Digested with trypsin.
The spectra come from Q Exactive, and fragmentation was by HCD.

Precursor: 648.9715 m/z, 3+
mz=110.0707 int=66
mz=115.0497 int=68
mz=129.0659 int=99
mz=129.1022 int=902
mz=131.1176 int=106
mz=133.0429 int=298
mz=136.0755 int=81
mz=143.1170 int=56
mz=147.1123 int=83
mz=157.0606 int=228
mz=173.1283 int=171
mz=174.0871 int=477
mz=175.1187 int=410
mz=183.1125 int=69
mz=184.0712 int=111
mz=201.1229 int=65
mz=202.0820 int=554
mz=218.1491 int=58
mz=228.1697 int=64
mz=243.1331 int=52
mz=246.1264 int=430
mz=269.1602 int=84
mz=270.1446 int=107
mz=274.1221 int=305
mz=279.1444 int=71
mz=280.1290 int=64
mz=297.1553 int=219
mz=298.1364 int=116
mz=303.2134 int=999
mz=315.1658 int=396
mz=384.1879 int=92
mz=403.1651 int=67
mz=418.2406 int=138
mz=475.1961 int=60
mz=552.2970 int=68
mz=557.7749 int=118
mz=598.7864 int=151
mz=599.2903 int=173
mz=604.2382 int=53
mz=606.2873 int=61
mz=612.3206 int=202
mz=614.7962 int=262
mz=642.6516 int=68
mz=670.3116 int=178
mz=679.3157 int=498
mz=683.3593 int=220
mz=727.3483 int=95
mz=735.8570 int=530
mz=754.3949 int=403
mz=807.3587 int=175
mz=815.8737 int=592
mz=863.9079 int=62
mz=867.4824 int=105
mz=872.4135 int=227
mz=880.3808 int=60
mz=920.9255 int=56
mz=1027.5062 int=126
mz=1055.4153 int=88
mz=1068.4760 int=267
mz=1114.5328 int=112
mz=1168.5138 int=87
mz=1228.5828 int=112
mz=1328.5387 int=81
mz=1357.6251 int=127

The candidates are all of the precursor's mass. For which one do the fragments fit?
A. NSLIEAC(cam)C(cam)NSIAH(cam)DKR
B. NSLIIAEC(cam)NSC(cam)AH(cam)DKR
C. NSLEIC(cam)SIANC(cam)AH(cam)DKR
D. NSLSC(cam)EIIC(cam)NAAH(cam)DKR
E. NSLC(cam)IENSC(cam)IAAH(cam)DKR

It's E: NSLC(cam)IENSC(cam)IAAH(cam)DKR.

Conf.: 90%
Labelled peaks: 110.07 is Imm-H | 133.04 is Imm-C(cam) | 173.13 is internal SL-CO | 174.09 is a2 | 175.12 is y1 | 183.11 is internal SL-H2O | 184.07 is b2-H2O | 201.12 is internal SL | 202.08 is b2 | 243.13 is internal IE | 246.13 is internal LC(cam)-CO | 274.12 is internal LC(cam) | 297.16 is b3-H2O | 298.14 is b3-NH3 | 303.21 is y2 | 315.17 is b3 | 403.17 is internal C(cam)IE | 418.24 is y3 | 475.20 is b4 | 557.77 is y9++ | 606.29 is y10-NH3++ | 612.32 is y4 | 614.80 is y10++ | 670.31 is y11-H2O++ | 679.32 is y11++ | 683.36 is y5 | 727.35 is y12-NH3++ | 735.86 is y12++ | 754.39 is y6 | 807.36 is y13-NH3++ | 815.87 is y13++ | 863.91 is y14-NH3++ | 867.48 is y7 | 872.41 is y14++ | 1027.51 is y8 | 1114.53 is y9 | 1228.58 is y10 | 1357.63 is y11